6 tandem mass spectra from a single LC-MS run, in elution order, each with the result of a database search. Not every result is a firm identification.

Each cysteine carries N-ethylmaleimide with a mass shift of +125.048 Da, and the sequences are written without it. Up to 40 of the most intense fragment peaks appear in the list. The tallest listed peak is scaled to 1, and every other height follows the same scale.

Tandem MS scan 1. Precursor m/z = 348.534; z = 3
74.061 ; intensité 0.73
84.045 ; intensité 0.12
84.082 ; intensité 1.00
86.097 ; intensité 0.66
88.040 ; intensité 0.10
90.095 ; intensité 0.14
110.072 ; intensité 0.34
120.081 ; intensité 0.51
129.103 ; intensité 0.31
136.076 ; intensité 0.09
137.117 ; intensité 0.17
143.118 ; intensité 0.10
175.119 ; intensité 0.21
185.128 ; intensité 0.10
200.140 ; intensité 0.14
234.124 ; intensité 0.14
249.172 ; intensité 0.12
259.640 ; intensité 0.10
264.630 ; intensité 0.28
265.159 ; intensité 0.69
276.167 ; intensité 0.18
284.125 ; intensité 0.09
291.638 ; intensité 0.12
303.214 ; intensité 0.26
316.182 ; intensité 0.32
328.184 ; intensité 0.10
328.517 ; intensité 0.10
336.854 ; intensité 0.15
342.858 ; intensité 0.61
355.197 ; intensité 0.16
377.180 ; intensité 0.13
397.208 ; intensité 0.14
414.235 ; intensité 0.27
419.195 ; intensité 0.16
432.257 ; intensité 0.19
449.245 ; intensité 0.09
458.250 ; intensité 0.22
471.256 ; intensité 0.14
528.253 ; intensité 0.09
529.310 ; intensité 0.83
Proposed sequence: KGDLTPEKR
Confidence: high
Theoretical neutral mass: 1042.5771 Da | Explained intensity: 61% | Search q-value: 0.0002 | Protein's organism: Drosophila melanogaster
Fragment assignments:
74.061 ; intensité 0.73 (immonium T)
84.045 ; intensité 0.12 (immonium E-H2O)
84.082 ; intensité 1.00 (immonium K-NH3)
86.097 ; intensité 0.66 (immonium L/I)
88.040 ; intensité 0.10 (immonium D)
90.095 ; intensité 0.14 (?)
110.072 ; intensité 0.34 (?)
120.081 ; intensité 0.51 (?)
129.103 ; intensité 0.31 (?)
136.076 ; intensité 0.09 (?)
137.117 ; intensité 0.17 (?)
143.118 ; intensité 0.10 (?)
175.119 ; intensité 0.21 (y1)
185.128 ; intensité 0.10 (?)
200.140 ; intensité 0.14 (?)
234.124 ; intensité 0.14 (?)
249.172 ; intensité 0.12 (?)
259.640 ; intensité 0.10 (?)
264.630 ; intensité 0.28 (?)
265.159 ; intensité 0.69 (y4²⁺)
276.167 ; intensité 0.18 (?)
284.125 ; intensité 0.09 (b3-NH3)
291.638 ; intensité 0.12 (?)
303.214 ; intensité 0.26 (y2)
316.182 ; intensité 0.32 (?)
328.184 ; intensité 0.10 (?)
328.517 ; intensité 0.10 (?)
336.854 ; intensité 0.15 (?)
342.858 ; intensité 0.61 (p-NH3³⁺)
355.197 ; intensité 0.16 (internal PEK)
377.180 ; intensité 0.13 (?)
397.208 ; intensité 0.14 (b4-NH3)
414.235 ; intensité 0.27 (b4)
419.195 ; intensité 0.16 (?)
432.257 ; intensité 0.19 (y3)
449.245 ; intensité 0.09 (y8-H2O²⁺)
458.250 ; intensité 0.22 (y8²⁺)
471.256 ; intensité 0.14 (?)
528.253 ; intensité 0.09 (?)
529.310 ; intensité 0.83 (y4)

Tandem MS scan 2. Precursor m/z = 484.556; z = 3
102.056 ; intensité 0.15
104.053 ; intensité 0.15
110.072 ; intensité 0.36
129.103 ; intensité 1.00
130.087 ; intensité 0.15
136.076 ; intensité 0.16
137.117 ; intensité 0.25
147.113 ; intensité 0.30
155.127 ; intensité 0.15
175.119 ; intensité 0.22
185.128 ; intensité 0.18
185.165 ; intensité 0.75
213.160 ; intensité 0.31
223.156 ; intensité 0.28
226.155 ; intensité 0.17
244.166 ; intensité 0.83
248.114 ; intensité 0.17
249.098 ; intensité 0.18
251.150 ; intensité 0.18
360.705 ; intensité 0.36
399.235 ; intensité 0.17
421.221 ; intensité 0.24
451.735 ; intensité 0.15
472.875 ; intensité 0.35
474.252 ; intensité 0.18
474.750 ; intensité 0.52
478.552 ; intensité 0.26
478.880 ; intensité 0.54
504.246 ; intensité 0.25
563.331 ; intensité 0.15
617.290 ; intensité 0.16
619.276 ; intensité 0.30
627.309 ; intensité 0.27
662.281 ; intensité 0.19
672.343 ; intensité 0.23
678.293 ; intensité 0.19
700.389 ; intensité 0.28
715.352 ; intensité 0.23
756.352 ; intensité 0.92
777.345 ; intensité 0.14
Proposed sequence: KMKGDDGTDEMPK
Confidence: high
Theoretical neutral mass: 1450.6432 Da | Explained intensity: 37% | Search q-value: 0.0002 | Protein's organism: Drosophila melanogaster
Fragment assignments:
102.056 ; intensité 0.15 (immonium E)
104.053 ; intensité 0.15 (immonium M)
110.072 ; intensité 0.36 (?)
129.103 ; intensité 1.00 (y1-H2O)
130.087 ; intensité 0.15 (y1-NH3)
136.076 ; intensité 0.16 (?)
137.117 ; intensité 0.25 (?)
147.113 ; intensité 0.30 (y1)
155.127 ; intensité 0.15 (?)
175.119 ; intensité 0.22 (?)
185.128 ; intensité 0.18 (?)
185.165 ; intensité 0.75 (?)
213.160 ; intensité 0.31 (?)
223.156 ; intensité 0.28 (?)
226.155 ; intensité 0.17 (y2-H2O)
244.166 ; intensité 0.83 (y2)
248.114 ; intensité 0.17 (?)
249.098 ; intensité 0.18 (?)
251.150 ; intensité 0.18 (?)
360.705 ; intensité 0.36 (?)
399.235 ; intensité 0.17 (?)
421.221 ; intensité 0.24 (?)
451.735 ; intensité 0.15 (?)
472.875 ; intensité 0.35 (?)
474.252 ; intensité 0.18 (?)
474.750 ; intensité 0.52 (?)
478.552 ; intensité 0.26 (p-H2O³⁺)
478.880 ; intensité 0.54 (p-NH3³⁺)
504.246 ; intensité 0.25 (y4)
563.331 ; intensité 0.15 (?)
617.290 ; intensité 0.16 (?)
619.276 ; intensité 0.30 (y5)
627.309 ; intensité 0.27 (?)
662.281 ; intensité 0.19 (y12²⁺)
672.343 ; intensité 0.23 (?)
678.293 ; intensité 0.19 (?)
700.389 ; intensité 0.28 (?)
715.352 ; intensité 0.23 (?)
756.352 ; intensité 0.92 (?)
777.345 ; intensité 0.14 (y7)

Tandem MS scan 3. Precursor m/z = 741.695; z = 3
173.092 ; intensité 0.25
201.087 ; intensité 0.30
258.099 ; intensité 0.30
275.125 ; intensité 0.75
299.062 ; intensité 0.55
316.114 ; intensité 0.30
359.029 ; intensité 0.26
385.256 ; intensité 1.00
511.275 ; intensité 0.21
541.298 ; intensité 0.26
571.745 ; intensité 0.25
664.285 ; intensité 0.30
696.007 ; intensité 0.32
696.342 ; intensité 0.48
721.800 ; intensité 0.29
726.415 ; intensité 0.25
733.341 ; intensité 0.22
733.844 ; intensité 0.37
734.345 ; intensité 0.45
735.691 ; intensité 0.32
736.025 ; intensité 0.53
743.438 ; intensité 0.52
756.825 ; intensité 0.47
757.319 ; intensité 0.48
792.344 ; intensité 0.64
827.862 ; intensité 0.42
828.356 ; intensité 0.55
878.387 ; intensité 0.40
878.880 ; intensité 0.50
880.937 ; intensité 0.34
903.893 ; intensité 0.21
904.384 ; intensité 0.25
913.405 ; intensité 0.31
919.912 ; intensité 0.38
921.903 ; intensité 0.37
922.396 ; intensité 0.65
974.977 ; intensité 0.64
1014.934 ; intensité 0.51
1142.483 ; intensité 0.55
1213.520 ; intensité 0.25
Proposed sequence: HHSTPAASSNSPQHQGVDPLR
Confidence: low
Fragment assignments:
173.092 ; intensité 0.25 (?)
201.087 ; intensité 0.30 (?)
258.099 ; intensité 0.30 (?)
275.125 ; intensité 0.75 (b2)
299.062 ; intensité 0.55 (?)
316.114 ; intensité 0.30 (?)
359.029 ; intensité 0.26 (?)
385.256 ; intensité 1.00 (y3)
511.275 ; intensité 0.21 (?)
541.298 ; intensité 0.26 (?)
571.745 ; intensité 0.25 (?)
664.285 ; intensité 0.30 (?)
696.007 ; intensité 0.32 (y20³⁺)
696.342 ; intensité 0.48 (y20³⁺ isotope)
721.800 ; intensité 0.29 (?)
726.415 ; intensité 0.25 (?)
733.341 ; intensité 0.22 (?)
733.844 ; intensité 0.37 (?)
734.345 ; intensité 0.45 (?)
735.691 ; intensité 0.32 (p-H2O³⁺)
736.025 ; intensité 0.53 (p-NH3³⁺)
743.438 ; intensité 0.52 (?)
756.825 ; intensité 0.47 (?)
757.319 ; intensité 0.48 (?)
792.344 ; intensité 0.64 (?)
827.862 ; intensité 0.42 (?)
828.356 ; intensité 0.55 (?)
878.387 ; intensité 0.40 (?)
878.880 ; intensité 0.50 (?)
880.937 ; intensité 0.34 (y17²⁺)
903.893 ; intensité 0.21 (?)
904.384 ; intensité 0.25 (?)
913.405 ; intensité 0.31 (?)
919.912 ; intensité 0.38 (b18²⁺)
921.903 ; intensité 0.37 (?)
922.396 ; intensité 0.65 (?)
974.977 ; intensité 0.64 (y19²⁺)
1014.934 ; intensité 0.51 (?)
1142.483 ; intensité 0.55 (?)
1213.520 ; intensité 0.25 (?)

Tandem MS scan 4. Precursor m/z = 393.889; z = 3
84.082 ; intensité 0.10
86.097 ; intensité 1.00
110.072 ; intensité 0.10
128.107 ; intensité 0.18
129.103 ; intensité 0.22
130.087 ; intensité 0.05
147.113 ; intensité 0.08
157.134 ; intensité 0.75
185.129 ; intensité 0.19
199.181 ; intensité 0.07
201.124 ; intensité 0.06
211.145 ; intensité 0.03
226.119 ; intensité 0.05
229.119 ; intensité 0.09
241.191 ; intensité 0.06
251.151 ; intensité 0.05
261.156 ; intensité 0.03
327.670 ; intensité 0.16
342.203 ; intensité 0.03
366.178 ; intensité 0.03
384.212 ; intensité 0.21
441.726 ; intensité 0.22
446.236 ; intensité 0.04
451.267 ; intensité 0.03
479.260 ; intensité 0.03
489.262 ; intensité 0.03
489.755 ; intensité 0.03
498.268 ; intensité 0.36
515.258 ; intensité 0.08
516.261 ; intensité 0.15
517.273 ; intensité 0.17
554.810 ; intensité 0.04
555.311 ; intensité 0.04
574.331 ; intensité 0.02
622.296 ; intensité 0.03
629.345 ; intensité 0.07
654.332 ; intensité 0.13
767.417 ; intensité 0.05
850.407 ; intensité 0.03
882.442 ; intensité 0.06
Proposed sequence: ALIDLHANANK
Confidence: high
Theoretical neutral mass: 1178.6408 Da | Explained intensity: 84% | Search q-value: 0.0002
Fragment assignments:
84.082 ; intensité 0.10 (immonium K-NH3)
86.097 ; intensité 1.00 (immonium L/I)
110.072 ; intensité 0.10 (immonium H)
128.107 ; intensité 0.18 (?)
129.103 ; intensité 0.22 (y1-H2O)
130.087 ; intensité 0.05 (y1-NH3)
147.113 ; intensité 0.08 (y1)
157.134 ; intensité 0.75 (a2)
185.129 ; intensité 0.19 (b2)
199.181 ; intensité 0.07 (?)
201.124 ; intensité 0.06 (internal ID-CO)
211.145 ; intensité 0.03 (?)
226.119 ; intensité 0.05 (?)
229.119 ; intensité 0.09 (internal ID)
241.191 ; intensité 0.06 (?)
251.151 ; intensité 0.05 (internal LH)
261.156 ; intensité 0.03 (y2)
327.670 ; intensité 0.16 (y6²⁺)
342.203 ; intensité 0.03 (internal LID)
366.178 ; intensité 0.03 (internal DLH)
384.212 ; intensité 0.21 (y7²⁺)
441.726 ; intensité 0.22 (y8²⁺)
446.236 ; intensité 0.04 (y4)
451.267 ; intensité 0.03 (?)
479.260 ; intensité 0.03 (internal IDLH)
489.262 ; intensité 0.03 (y9-H2O²⁺)
489.755 ; intensité 0.03 (y9-NH3²⁺)
498.268 ; intensité 0.36 (y9²⁺)
515.258 ; intensité 0.08 (?)
516.261 ; intensité 0.15 (?)
517.273 ; intensité 0.17 (y5)
554.810 ; intensité 0.04 (y10²⁺)
555.311 ; intensité 0.04 (y10²⁺ isotope)
574.331 ; intensité 0.02 (?)
622.296 ; intensité 0.03 (?)
629.345 ; intensité 0.07 (?)
654.332 ; intensité 0.13 (y6)
767.417 ; intensité 0.05 (y7)
850.407 ; intensité 0.03 (?)
882.442 ; intensité 0.06 (y8)

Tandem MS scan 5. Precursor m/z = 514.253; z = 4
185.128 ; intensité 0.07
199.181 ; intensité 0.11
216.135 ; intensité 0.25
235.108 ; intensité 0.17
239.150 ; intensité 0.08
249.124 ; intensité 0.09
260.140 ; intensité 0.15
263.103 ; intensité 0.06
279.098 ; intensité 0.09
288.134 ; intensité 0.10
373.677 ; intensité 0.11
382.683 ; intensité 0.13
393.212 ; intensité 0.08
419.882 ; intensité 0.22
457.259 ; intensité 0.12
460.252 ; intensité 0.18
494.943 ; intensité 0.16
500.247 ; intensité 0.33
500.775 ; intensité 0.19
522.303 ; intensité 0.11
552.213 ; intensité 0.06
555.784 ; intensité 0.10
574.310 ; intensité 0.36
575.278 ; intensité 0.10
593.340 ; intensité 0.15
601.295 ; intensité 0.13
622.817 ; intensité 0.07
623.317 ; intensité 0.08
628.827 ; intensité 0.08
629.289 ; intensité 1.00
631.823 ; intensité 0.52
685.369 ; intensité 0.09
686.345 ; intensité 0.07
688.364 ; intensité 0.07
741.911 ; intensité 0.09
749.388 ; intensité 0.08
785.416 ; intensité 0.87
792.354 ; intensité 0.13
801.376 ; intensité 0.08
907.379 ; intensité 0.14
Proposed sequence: VREDEYDFSKPLDGQQK
Confidence: high
Theoretical neutral mass: 2052.9752 Da | Explained intensity: 71% | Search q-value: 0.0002 | Protein's organism: Drosophila melanogaster
Fragment assignments:
185.128 ; intensité 0.07 (?)
199.181 ; intensité 0.11 (?)
216.135 ; intensité 0.25 (internal SK)
235.108 ; intensité 0.17 (internal FS)
239.150 ; intensité 0.08 (b2-NH3)
249.124 ; intensité 0.09 (?)
260.140 ; intensité 0.15 (?)
263.103 ; intensité 0.06 (internal DF)
279.098 ; intensité 0.09 (internal YD)
288.134 ; intensité 0.10 (?)
373.677 ; intensité 0.11 (?)
382.683 ; intensité 0.13 (?)
393.212 ; intensité 0.08 (y7²⁺)
419.882 ; intensité 0.22 (?)
457.259 ; intensité 0.12 (y8²⁺)
460.252 ; intensité 0.18 (y4)
494.943 ; intensité 0.16 (?)
500.247 ; intensité 0.33 (b4)
500.775 ; intensité 0.19 (y9²⁺)
522.303 ; intensité 0.11 (?)
552.213 ; intensité 0.06 (?)
555.784 ; intensité 0.10 (?)
574.310 ; intensité 0.36 (y10²⁺)
575.278 ; intensité 0.10 (y5)
593.340 ; intensité 0.15 (?)
601.295 ; intensité 0.13 (a5)
622.817 ; intensité 0.07 (y11-H2O²⁺)
623.317 ; intensité 0.08 (y11-H2O²⁺ isotope)
628.827 ; intensité 0.08 (?)
629.289 ; intensité 1.00 (b5)
631.823 ; intensité 0.52 (y11²⁺)
685.369 ; intensité 0.09 (?)
686.345 ; intensité 0.07 (?)
688.364 ; intensité 0.07 (y6)
741.911 ; intensité 0.09 (?)
749.388 ; intensité 0.08 (?)
785.416 ; intensité 0.87 (y7)
792.354 ; intensité 0.13 (b6)
801.376 ; intensité 0.08 (?)
907.379 ; intensité 0.14 (b7)

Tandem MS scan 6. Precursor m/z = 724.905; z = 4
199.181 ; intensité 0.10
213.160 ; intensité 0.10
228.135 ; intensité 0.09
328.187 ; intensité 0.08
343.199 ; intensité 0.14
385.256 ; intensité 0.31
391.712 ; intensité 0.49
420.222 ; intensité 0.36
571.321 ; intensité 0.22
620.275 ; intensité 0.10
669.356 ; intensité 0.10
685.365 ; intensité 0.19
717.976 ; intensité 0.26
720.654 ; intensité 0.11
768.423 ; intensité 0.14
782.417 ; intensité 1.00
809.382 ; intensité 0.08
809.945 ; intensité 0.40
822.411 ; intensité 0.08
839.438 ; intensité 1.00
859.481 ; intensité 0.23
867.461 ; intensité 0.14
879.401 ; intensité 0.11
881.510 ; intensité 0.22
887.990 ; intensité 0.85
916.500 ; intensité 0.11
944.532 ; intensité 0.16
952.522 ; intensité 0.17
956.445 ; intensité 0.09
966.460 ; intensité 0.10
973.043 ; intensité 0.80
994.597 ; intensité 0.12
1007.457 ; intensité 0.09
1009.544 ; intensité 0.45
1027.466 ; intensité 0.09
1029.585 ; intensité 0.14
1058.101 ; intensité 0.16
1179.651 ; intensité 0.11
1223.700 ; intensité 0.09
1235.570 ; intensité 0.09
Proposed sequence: IPDKNEGIKLPEGLGGVGIGLGPNGEPLR
Confidence: fairly high
Theoretical neutral mass: 2895.5818 Da | Explained intensity: 77% | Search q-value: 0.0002 | Protein's organism: Drosophila melanogaster
Fragment assignments:
199.181 ; intensité 0.10 (?)
213.160 ; intensité 0.10 (?)
228.135 ; intensité 0.09 (internal GLG)
328.187 ; intensité 0.08 (?)
343.199 ; intensité 0.14 (?)
385.256 ; intensité 0.31 (y3)
391.712 ; intensité 0.49 (y7²⁺)
420.222 ; intensité 0.36 (y8²⁺)
571.321 ; intensité 0.22 (y5)
620.275 ; intensité 0.10 (?)
669.356 ; intensité 0.10 (?)
685.365 ; intensité 0.19 (y6)
717.976 ; intensité 0.26 (?)
720.654 ; intensité 0.11 (p-NH3⁴⁺)
768.423 ; intensité 0.14 (?)
782.417 ; intensité 1.00 (y7)
809.382 ; intensité 0.08 (?)
809.945 ; intensité 0.40 (b16²⁺)
822.411 ; intensité 0.08 (y8-NH3)
839.438 ; intensité 1.00 (y8)
859.481 ; intensité 0.23 (b17²⁺)
867.461 ; intensité 0.14 (b8)
879.401 ; intensité 0.11 (?)
881.510 ; intensité 0.22 (?)
887.990 ; intensité 0.85 (b18²⁺)
916.500 ; intensité 0.11 (?)
944.532 ; intensité 0.16 (b19²⁺)
952.522 ; intensité 0.17 (y9)
956.445 ; intensité 0.09 (?)
966.460 ; intensité 0.10 (?)
973.043 ; intensité 0.80 (b20²⁺)
994.597 ; intensité 0.12 (?)
1007.457 ; intensité 0.09 (?)
1009.544 ; intensité 0.45 (y10)
1027.466 ; intensité 0.09 (?)
1029.585 ; intensité 0.14 (b21²⁺)
1058.101 ; intensité 0.16 (b22²⁺)
1179.651 ; intensité 0.11 (y12)
1223.700 ; intensité 0.09 (?)
1235.570 ; intensité 0.09 (?)

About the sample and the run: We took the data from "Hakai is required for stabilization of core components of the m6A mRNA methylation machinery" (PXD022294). The sample was taken from Drosophila melanogaster. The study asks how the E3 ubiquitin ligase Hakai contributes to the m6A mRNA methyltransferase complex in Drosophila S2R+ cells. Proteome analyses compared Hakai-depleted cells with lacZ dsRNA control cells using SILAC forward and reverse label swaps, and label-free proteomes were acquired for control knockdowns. Sample details: strain: S2R+; material: cells; silac mix: Hakai knockdown (heavy) vs lacZ control knockdown (light), forward. Enzyme: trypsin. The mass spectrometer used was Q Exactive Plus, with HCD as the fragmentation method.